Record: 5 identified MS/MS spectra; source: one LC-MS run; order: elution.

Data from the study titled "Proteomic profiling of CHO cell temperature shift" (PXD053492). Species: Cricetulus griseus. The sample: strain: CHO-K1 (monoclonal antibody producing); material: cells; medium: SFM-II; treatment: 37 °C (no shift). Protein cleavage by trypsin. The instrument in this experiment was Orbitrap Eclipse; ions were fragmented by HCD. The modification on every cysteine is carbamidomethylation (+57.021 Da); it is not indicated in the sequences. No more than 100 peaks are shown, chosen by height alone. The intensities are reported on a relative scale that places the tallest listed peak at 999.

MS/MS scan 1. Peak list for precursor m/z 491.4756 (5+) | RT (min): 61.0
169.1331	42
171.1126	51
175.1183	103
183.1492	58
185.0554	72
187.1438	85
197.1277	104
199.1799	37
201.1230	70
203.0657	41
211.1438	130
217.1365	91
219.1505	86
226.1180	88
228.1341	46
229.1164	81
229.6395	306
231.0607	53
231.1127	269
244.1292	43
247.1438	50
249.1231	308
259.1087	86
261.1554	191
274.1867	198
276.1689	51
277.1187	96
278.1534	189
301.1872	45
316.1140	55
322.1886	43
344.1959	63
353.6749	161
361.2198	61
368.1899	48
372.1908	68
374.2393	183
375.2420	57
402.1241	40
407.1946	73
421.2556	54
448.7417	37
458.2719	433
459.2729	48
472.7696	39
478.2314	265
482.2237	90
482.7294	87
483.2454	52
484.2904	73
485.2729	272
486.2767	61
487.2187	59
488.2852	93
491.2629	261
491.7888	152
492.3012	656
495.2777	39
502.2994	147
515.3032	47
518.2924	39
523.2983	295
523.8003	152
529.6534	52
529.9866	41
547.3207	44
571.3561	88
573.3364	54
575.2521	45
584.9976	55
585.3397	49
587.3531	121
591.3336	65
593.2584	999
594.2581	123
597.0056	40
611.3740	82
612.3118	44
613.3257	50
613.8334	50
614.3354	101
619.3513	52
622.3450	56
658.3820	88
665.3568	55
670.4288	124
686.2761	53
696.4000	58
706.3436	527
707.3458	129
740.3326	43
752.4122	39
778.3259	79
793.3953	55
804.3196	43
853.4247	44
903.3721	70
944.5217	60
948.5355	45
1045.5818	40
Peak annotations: 219.15 [a2], 228.13 [b4-NH3^2+], 244.13 [y2-NH3], 247.14 [b2], 261.16 [y2], 368.19 [y6-NH3^2+], 374.24 [y3], 375.24 [y3 iso1], 484.29 [y4-H2O], 485.27 [y4-NH3], 486.28 [y4-NH3 iso1], 502.30 [y4], 597.01 [b16^3+], 665.36 [y5], 696.40 [y12^2+], 948.54 [b8]
Candidate: VFKPLPHENKPLTLSSYQINK
Match confidence: probable
Formula: C114H181N29O31; Organism: Cricetulus griseus
Likely interfering peptide: EFIDAEMK (2+, m/z 491.73): 277.12 [b2], 278.15 [y2], 407.19 [y3], 478.23 [y4], 593.26 [y5], 706.34 [y6]

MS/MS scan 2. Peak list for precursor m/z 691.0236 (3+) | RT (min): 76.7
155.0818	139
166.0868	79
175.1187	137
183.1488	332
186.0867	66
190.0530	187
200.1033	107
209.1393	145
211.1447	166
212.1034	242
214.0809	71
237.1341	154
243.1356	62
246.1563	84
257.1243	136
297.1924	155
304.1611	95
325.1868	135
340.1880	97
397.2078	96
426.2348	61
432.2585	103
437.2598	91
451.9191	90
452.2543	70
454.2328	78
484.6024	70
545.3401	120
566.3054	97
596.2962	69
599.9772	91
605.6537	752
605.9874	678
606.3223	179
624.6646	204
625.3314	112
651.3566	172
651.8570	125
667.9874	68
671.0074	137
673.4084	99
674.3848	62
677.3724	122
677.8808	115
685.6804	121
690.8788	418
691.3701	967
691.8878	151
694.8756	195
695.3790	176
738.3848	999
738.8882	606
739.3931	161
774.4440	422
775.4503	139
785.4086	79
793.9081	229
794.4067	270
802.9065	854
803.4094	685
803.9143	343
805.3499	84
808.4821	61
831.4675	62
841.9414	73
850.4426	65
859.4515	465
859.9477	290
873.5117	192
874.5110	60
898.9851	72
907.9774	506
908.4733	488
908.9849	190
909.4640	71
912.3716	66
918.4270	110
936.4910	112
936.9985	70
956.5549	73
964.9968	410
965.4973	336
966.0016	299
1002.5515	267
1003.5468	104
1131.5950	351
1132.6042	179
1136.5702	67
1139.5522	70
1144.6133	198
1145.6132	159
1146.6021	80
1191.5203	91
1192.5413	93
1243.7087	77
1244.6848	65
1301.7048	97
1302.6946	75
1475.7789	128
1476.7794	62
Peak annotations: 155.08 [int(GP)], 175.12 [y1], 183.15 [int(PL-CO)], 186.09 [int(AGG)], 200.10 [b3], 211.14 [int(PL)], 212.10 [int(GGP)], 243.14 [int(LE)], 257.12 [b4], 304.16 [y2], 325.19 [int(GGPL)], 340.19 [int(PLE)], 397.21 [int(GPLE)], 432.26 [y3], 437.26 [y7^2+], 545.34 [y4], 566.31 [y9^2+], 596.30 [b7], 624.66 [y17^3+], 651.36 [y11^2+], 651.86 [y11^2+ iso1], 673.41 [y5], 694.88 [y12^2+], 695.38 [y12^2+ iso1], 738.38 [y13^2+], 738.89 [y13^2+ iso1], 739.39 [y13^2+ iso2], 774.44 [y6], 775.45 [y6 iso1], 793.91 [y14-H2O^2+], 794.41 [y14-NH3^2+], 802.91 [y14^2+], 803.41 [y14^2+ iso1], 803.91 [y14^2+ iso2], 850.44 [y15-H2O^2+], 859.45 [y15^2+], 859.95 [y15^2+ iso1], 873.51 [y7], 874.51 [y7 iso1], 898.99 [y16-H2O^2+], 907.98 [y16^2+], 908.47 [y16^2+ iso1], 936.49 [y17^2+], 937.00 [y17^2+ iso1], 965.00 [y18^2+], 965.50 [y18^2+ iso1], 966.00 [y18^2+ iso2], 1002.55 [y8], 1003.55 [y8 iso1], 1131.60 [y9], 1132.60 [y9 iso1], 1244.68 [y10], 1301.70 [y11], 1475.78 [y13], 1476.78 [y13 iso1]
Candidate: AAGGPLESSGIEEVTQLKER
Match confidence: secure
Formula: C87H147N25O33

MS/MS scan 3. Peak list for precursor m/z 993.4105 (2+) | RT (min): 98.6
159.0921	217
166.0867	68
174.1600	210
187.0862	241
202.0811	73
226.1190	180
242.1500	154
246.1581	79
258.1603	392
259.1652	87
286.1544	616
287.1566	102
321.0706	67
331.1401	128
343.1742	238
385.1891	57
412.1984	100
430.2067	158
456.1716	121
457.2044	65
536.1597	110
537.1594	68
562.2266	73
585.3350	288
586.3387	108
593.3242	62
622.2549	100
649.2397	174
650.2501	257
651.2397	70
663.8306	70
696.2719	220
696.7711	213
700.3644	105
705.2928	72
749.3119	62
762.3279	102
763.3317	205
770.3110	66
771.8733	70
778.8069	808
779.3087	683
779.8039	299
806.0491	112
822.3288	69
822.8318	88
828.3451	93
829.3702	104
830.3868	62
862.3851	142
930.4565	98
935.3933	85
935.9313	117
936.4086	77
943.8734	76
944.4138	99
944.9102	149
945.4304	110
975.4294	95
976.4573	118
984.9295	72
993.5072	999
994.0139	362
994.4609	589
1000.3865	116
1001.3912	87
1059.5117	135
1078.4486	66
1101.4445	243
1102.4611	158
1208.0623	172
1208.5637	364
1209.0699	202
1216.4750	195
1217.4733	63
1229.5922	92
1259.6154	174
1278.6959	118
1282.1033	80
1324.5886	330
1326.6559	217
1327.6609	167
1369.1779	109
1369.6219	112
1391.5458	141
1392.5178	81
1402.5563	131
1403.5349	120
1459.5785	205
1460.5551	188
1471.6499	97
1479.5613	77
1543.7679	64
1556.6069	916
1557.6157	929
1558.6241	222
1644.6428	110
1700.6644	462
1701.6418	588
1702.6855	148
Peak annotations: 159.09 [imm. W], 166.09 [y1], 258.16 [a2], 259.17 [a2 iso1], 286.15 [b2], 287.16 [b2 iso1], 331.14 [int(WGS)], 343.17 [b3], 412.20 [b4-H2O], 430.21 [b4], 456.17 [int(PGGED)], 778.81 [y14^2+], 779.31 [y14^2+ iso1], 779.80 [y14^2+ iso2], 822.33 [y15^2+], 822.83 [y15^2+ iso1], 828.35 [y6], 943.87 [y17^2+], 1000.39 [y8], 1001.39 [y8 iso1], 1101.44 [y9], 1216.48 [y10], 1217.47 [y10 iso1], 1402.56 [y12], 1459.58 [y13], 1556.61 [y14], 1557.62 [y14 iso1], 1558.62 [y14 iso2], 1700.66 [y16]
Candidate: VWGSPGGEDTGDRDEFDF
Match confidence: secure
Formula: C86H116N22O33

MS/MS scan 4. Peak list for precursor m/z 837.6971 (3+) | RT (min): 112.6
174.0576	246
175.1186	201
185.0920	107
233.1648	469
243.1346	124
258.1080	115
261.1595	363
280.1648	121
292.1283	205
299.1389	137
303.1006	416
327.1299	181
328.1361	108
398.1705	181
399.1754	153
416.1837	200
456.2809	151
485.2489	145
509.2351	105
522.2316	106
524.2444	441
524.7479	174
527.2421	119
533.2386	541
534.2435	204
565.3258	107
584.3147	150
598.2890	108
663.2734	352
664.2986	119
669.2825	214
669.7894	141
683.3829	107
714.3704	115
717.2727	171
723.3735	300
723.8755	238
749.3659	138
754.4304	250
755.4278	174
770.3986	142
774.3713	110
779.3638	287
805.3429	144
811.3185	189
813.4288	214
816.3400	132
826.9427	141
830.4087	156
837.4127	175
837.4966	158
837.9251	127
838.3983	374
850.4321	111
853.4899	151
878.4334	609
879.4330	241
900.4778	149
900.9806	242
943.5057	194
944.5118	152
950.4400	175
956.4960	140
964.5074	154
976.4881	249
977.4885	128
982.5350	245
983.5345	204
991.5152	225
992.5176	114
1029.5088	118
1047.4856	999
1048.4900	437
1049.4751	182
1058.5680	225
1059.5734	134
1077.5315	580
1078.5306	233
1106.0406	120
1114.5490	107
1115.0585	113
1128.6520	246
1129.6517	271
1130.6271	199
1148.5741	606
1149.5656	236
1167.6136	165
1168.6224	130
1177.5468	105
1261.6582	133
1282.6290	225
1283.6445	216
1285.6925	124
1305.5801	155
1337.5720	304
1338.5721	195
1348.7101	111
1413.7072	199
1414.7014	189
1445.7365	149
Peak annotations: 174.06 [b1], 175.12 [y1], 303.10 [b2], 398.17 [b3-H2O], 416.18 [b3], 522.23 [y4], 524.24 [y11^2+], 524.75 [y11^2+ iso1], 717.27 [b6], 749.37 [y7], 816.34 [b7], 950.44 [y10], 1047.49 [y11], 1048.49 [y11 iso1], 1305.58 [y13]
Candidate: (+42.01)-MELEDGVVYQEEPGGSGAVMSER
Match confidence: probable
Formula: C104H163N27O41S2; Organism: Cricetulus griseus
Likely interfering peptide: LFMDGQEVAVVYFR (2+, m/z 837.42): 261.16 [b2], 485.25 [y3], 584.31 [y4], 683.38 [y5], 853.49 [y7], 982.54 [y8], 1167.61 [y10]

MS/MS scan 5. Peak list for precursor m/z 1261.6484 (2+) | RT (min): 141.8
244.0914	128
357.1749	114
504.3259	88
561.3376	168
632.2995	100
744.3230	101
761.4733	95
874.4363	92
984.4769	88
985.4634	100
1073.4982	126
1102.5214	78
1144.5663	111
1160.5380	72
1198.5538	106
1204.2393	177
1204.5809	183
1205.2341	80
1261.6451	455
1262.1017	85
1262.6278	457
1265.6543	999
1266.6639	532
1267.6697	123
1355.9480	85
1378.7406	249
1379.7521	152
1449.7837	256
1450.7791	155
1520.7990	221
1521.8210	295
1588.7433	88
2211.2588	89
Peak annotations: 244.09 [b2], 357.17 [b3], 561.34 [y5], 632.30 [b5], 744.32 [b6-NH3], 984.48 [b8-H2O], 985.46 [b8-NH3], 1144.57 [b10], 1261.65 [parent^2+], 1265.65 [y11], 1266.66 [y11 iso1], 1267.67 [y11 iso2], 1378.74 [y12], 1379.75 [y12 iso1], 1449.78 [y13], 1450.78 [y13 iso1], 1520.80 [y14]
Candidate: QDIFQEQLAAIPEFMSLGPLFK
Match confidence: probable
Formula: C118H180N26O33S